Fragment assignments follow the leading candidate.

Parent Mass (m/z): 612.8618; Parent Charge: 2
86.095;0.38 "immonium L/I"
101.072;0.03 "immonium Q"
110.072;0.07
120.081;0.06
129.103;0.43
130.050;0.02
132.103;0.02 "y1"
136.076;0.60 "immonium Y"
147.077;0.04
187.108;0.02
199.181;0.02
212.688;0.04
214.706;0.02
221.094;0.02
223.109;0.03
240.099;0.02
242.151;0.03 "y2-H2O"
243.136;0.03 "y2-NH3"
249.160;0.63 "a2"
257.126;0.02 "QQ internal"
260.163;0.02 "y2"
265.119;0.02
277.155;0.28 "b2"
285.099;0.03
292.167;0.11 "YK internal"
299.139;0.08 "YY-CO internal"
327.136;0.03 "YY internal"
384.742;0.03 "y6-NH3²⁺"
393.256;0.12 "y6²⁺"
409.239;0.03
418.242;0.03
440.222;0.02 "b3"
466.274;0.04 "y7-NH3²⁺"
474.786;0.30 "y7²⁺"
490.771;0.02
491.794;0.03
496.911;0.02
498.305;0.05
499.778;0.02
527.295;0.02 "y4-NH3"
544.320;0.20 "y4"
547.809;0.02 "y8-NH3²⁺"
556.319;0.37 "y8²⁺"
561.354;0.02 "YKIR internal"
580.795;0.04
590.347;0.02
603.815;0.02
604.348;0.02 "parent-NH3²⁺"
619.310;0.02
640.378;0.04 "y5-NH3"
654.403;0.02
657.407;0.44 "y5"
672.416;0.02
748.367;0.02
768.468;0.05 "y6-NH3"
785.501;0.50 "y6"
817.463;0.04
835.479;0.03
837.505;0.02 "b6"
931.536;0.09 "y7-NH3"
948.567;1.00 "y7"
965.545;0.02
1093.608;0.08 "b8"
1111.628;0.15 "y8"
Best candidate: IYYKIRQQL
Estimated confidence: secure, 99%
PTMs: none
Elemental formula: C58H93N15O14
Monoisotopic mass: 1223.7026 Da
Matched intensity: 82%
Bonds covered: 8 of 8
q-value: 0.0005
Precursor neutral mass: 1223.709 Da
Order not fixed by the main ion series: none

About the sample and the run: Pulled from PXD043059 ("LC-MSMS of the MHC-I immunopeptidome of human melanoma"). The material is from Homo sapiens. Sample details: extract: MHC class I immunoprecipitated peptides. Which protease was used? None; the peptides were measured undigested. Note that the instrument was orbitrap.